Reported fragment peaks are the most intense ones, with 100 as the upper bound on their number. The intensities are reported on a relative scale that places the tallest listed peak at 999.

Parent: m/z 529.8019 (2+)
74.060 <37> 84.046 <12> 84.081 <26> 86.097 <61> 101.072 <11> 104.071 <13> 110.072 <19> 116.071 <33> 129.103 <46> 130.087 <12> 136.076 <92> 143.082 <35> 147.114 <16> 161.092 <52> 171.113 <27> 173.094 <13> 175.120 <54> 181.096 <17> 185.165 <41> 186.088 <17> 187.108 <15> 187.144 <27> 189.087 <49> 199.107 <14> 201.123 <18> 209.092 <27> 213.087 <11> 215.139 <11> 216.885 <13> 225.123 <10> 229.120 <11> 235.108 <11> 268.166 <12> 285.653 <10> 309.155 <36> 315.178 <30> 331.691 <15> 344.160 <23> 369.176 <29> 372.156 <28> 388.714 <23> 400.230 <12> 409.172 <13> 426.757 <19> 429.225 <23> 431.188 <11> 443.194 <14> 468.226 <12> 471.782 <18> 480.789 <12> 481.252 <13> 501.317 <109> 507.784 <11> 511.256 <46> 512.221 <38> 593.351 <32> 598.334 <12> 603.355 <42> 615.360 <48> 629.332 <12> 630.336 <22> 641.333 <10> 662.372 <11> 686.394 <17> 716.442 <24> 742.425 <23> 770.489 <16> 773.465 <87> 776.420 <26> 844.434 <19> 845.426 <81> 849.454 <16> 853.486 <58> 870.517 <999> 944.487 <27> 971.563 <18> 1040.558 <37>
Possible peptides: {"STPGIVRNSK": "99%"}
Elemental formula: C44H79N15O15
Calculated monoisotopic mass: 1057.5880 Da
Error: +1.2 ppm
Bonds covered: 6 of 9
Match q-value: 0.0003
Protein: INO80 complex subunit C (INO80C, Q6PI98)
Location: 12-21
Protein's organism: Homo sapiens
Annotated peaks: 870.52 -> y_8 | 773.47 -> y_7 | 86.10 -> immonium L/I | 853.49 -> y_8-NH3 | 161.09 -> a_2 | 189.09 -> b_2 | 129.10 -> y_1-H2O | 603.36 -> y_5 | 74.06 -> immonium T | 171.11 -> int GI | 84.08 -> immonium K-NH3 | 716.44 -> y_6 | 426.76 -> y_8-H2O++ | 971.56 -> y_9 | 181.10 -> int TP-H2O | 147.11 -> y_1 | 199.11 -> int TP | 130.09 -> y_1-NH3 | 268.17 -> int PGI

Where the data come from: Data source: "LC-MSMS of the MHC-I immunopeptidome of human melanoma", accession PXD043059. The sample under study is from Homo sapiens. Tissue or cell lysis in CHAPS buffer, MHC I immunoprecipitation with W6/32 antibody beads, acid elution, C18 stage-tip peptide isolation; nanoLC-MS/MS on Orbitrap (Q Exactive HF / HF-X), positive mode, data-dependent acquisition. Conditions of this sample: extract: MHC class I immunoprecipitated peptides. Peptides analyzed as is, no protease digest.